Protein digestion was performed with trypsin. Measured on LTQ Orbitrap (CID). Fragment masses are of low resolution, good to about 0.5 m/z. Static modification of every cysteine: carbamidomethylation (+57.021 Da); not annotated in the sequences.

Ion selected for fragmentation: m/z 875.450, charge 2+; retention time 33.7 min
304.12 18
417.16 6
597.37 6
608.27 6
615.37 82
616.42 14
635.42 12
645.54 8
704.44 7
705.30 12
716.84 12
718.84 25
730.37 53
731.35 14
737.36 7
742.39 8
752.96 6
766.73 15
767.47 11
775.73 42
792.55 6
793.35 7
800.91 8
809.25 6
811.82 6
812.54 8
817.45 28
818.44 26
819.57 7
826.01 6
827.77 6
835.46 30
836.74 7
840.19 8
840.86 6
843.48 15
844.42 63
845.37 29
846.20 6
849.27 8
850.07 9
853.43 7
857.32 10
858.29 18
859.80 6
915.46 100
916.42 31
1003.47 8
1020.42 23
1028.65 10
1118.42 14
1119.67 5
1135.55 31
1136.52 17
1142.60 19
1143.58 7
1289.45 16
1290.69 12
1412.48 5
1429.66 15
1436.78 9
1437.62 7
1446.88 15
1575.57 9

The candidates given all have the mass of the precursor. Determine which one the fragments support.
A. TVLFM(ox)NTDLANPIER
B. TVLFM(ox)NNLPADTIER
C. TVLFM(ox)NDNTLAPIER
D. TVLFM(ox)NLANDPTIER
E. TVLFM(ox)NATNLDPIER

D, TVLFM(ox)NLANDPTIER. The matched b and y ions number 13 for A, 14 for B, 12 for C, 19 for D and 14 for E.

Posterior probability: 99%
Peak assignments:
304.12,y2
417.16,y3
615.37,y5
730.37,y6
844.42,y7
915.46,y8
1028.65,y9
1142.60,y10
645.54,y11++
1436.78,y12
718.84,y12++
775.73,y13++
608.27,b5
835.46,b7
1020.42,b9
1135.55,b10
1446.88,b13
597.37,y5-H2O
704.44,b6-H2O
705.30,b6-NH3
817.45,b7-H2O
1003.47,b9-NH3
1429.66,b13-NH3
616.42,y5 isotope
731.35,y6 isotope
845.37,y7 isotope
916.42,y8 isotope
1136.52,b10 isotope
1143.58,y10 isotope
1437.62,y12 isotope